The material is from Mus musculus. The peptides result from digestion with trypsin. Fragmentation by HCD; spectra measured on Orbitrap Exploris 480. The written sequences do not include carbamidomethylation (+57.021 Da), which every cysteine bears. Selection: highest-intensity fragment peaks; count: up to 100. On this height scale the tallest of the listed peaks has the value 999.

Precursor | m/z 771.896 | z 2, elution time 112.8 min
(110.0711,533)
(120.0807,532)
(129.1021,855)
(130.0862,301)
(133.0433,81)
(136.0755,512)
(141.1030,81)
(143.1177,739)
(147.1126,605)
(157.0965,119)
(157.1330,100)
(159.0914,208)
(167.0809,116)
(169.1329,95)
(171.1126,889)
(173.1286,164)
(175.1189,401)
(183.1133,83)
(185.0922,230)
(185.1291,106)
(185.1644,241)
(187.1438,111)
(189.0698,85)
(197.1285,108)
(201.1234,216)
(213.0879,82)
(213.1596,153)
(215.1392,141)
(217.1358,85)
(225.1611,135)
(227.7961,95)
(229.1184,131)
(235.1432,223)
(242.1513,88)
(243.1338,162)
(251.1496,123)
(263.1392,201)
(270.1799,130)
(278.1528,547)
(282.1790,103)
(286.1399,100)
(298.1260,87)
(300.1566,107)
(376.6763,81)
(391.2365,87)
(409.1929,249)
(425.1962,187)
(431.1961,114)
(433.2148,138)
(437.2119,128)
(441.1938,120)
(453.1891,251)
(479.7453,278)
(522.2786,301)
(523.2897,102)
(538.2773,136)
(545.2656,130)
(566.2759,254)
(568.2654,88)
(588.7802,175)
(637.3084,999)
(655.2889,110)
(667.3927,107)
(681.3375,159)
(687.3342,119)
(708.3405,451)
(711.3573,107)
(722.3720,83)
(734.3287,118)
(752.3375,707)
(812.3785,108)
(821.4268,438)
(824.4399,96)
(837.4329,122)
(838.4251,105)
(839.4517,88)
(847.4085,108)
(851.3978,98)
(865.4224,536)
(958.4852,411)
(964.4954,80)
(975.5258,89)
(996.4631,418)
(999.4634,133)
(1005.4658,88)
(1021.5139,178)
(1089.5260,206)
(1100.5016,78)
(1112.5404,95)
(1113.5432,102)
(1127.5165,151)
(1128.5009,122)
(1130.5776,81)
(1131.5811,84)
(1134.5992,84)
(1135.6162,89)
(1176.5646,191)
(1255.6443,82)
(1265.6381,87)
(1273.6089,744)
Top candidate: GLVPSMHLADIMMK
ID confidence: near certain, 99%
Could also be: none
Chemical formula: C67H115N17O18S3 | Theoretical neutral mass: 1541.7768 Da | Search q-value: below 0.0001 | Source protein: Protein RRP5 homolog (Pdcd11, Q6NS46) | Protein positions: 478-491 | Taxon: Mus musculus | Measured neutral mass: 1541.777 Da | Residues the ladder does not order: G1-L2
Matched peaks: 110.0711 (imm. H), 129.1021 (y(1)-H2O), 130.0862 (y(1)-NH3), 143.1177 (a(2)), 147.1126 (y(1)), 157.0965 (internal PS-CO), 157.1330 (internal LA-CO), 167.0809 (internal PS-H2O), 169.1329 (internal VP-CO), 171.1126 (b(2)), 185.0922 (internal PS), 185.1291 (internal LA), 185.1644 (internal LV-CO), 197.1285 (internal VP), 201.1234 (internal DI-CO), 213.1596 (internal LV), 229.1184 (internal DI), 251.1496 (internal HL), 270.1799 (b(3)), 278.1528 (y(2)), 300.1566 (internal LAD), 409.1929 (y(3)), 431.1961 (internal ADIM), 437.2119 (internal HLAD), 453.1891 (internal PSMH), 479.7453 (y(8)^2), 522.2786 (y(4)), 545.2656 (y(9)^2), 566.2759 (internal PSMHL), 588.7802 (y(10)^2), 637.3084 (y(5)), 708.3405 (y(6)), 722.3720 (b(7)), 821.4268 (y(7)), 958.4852 (y(8)), 1021.5139 (b(10)), 1089.5260 (y(9)), 1134.5992 (b(11)), 1176.5646 (y(10)), 1265.6381 (b(12)), 1273.6089 (y(11))